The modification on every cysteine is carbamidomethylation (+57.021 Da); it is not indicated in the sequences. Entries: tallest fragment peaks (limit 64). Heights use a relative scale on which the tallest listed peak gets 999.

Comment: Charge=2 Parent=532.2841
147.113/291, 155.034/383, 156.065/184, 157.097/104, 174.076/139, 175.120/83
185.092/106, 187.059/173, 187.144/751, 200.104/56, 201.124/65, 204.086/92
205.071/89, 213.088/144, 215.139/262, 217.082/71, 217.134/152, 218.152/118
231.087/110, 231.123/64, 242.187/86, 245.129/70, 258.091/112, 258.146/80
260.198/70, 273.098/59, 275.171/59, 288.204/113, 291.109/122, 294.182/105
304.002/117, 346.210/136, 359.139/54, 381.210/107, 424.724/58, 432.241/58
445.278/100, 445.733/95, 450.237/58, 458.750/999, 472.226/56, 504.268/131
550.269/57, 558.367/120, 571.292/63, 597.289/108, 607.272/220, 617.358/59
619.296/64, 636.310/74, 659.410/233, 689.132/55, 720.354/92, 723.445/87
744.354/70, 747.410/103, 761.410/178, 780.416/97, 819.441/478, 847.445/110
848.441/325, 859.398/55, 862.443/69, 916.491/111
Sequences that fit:
1. FPCTLVAQK, 0.99
Modified residues: only the fixed ones | Elemental formula: C48H78N12O13S | Calculated mass: 1062.5532 Da | Error: +0.4 ppm | Matched intensity: 34% | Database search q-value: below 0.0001 | Protein match: Inosine triphosphate pyrophosphatase (ITPA, Q2KIC5) | Protein positions: 31-39 | Organism: Bos taurus | Neutral mass: 1062.554 Da | Order not shown by the fragments: none
Peak identities: 147.113: y1 | 275.171: y2 | 346.210: y3 | 445.278: y4 | 558.367: y5 | 659.410: y6 | 819.441: y7 | 916.491: y8 | 458.750: y8^2 | 245.129: b2 | 619.296: b5 | 258.146: y2-NH3 | 450.237: y8-NH3^2 | 217.134: a2 | 359.139: PCT internal | 472.226: PCTL internal | 571.292: PCTLV internal

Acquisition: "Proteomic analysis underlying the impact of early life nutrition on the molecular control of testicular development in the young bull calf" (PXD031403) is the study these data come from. The biological source of the sample is Bos taurus. Recorded for this sample: material: testes parenchyma. The proteins were cleaved with trypsin. Acquisition details: instrument Q Exactive, fragmentation HCD.